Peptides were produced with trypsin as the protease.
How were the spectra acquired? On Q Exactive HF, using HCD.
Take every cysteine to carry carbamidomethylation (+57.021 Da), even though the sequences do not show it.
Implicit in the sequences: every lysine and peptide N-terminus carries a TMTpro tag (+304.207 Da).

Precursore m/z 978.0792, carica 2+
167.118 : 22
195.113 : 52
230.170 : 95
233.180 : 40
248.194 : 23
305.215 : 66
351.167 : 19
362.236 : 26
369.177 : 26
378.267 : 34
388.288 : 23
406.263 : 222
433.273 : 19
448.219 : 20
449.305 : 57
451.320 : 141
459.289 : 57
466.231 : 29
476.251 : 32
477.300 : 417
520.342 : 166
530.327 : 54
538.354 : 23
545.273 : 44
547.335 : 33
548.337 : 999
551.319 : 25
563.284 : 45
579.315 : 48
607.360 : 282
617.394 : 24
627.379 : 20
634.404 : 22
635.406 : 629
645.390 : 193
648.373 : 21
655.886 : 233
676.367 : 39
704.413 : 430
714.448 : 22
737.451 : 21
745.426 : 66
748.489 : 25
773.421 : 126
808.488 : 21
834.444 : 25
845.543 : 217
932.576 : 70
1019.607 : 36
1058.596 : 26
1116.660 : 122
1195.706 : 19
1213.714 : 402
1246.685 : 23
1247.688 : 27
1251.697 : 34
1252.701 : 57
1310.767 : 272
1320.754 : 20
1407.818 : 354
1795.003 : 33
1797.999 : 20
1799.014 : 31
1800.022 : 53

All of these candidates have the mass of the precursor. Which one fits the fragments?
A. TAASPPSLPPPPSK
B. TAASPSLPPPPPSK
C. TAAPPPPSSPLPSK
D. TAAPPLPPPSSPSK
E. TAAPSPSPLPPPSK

C
Looking at matched b and y ions, we get 9 for A, 9 for B, 19 for C, 14 for D and 12 for E.

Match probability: 99%
Assigned peaks:
  451.320 y1
  538.354 y2
  635.406 y3
  748.489 y4
  845.543 y5
  932.576 y6
  1019.607 y7
  1116.660 y8
  1213.714 y9
  607.360 y9++
  1310.767 y10
  655.886 y10++
  1407.818 y11
  704.413 y11++
  406.263 b1
  477.300 b2
  548.337 b3
  645.390 b4
  1320.754 b11
  617.394 y3-H2O
  1195.706 y9-H2O
  459.289 b2-H2O
  530.327 b3-H2O
  627.379 b4-H2O
  378.267 a1
  449.305 a2
  520.342 a3
  167.118 PP-CO internal
  195.113 PP internal
  369.177 PPSS internal
  466.231 PPPSS internal
  476.251 PPPPS internal
  563.284 PPPPSS internal
  579.315 PPSSPL internal
  305.215 whole tag